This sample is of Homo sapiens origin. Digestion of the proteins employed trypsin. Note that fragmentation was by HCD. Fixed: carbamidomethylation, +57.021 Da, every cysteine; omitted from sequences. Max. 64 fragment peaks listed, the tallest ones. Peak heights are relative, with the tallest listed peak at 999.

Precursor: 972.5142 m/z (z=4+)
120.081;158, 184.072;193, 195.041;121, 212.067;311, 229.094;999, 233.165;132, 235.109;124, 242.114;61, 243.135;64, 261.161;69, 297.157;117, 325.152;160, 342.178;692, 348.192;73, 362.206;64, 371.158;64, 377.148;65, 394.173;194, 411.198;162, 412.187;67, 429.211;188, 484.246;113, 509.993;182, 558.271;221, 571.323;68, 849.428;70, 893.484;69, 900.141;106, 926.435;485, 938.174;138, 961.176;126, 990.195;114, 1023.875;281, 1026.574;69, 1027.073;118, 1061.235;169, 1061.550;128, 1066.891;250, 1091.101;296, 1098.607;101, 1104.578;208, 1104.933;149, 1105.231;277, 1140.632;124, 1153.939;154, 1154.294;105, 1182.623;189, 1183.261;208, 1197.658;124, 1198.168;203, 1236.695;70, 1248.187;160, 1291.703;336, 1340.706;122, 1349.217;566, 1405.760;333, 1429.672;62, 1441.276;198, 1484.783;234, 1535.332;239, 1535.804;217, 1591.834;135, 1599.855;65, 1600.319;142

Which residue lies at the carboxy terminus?
Lysine, i.e. K.

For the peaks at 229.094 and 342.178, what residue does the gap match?
Taking the difference yields 113.084, in agreement with leucine or isoleucine (L/I), residue mass 113.084.

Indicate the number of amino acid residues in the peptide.
Number of residues: 34.

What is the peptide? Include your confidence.
NNLSFIETSALDSTNVEEAFKNILTEIYRIVSQK 99%

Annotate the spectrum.
y3: 362.206
y10: 1236.695
y17^2+: 1026.574
y18^2+: 1091.101
y19^2+: 1140.632
y20^2+: 1197.658
y21^2+: 1248.187
y22^2+: 1291.703
y23^2+: 1349.217
y24^2+: 1405.760
y25^2+: 1441.276
y25^3+: 961.176
y26^2+: 1484.783
y26^3+: 990.195
y27^2+: 1535.332
y27^3+: 1023.875
y28^2+: 1599.855
y28^3+: 1066.891
y29^3+: 1104.578
y31^3+: 1182.623
b2: 229.094
b3: 342.178
b4: 429.211
b29^3+: 1105.231
y23-NH3^2+: 1340.706
b2-NH3: 212.067
b3-NH3: 325.152
b4-H2O: 411.198
b4-NH3: 412.187
b5-H2O: 558.271
FI-CO internal: 233.165
SF internal: 235.109
IE internal: 243.135
FI internal: 261.161
LSF internal: 348.192
F immonium: 120.081
y17^2+ 13C: 1027.073
y20^2+ 13C: 1198.168

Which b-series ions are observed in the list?
b2, b3, b4 and b29.

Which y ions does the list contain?
y3, y10, y17, y18, y19, y20, y21, y22, y23, y24, y25, y26, y27, y28, y29 and y31.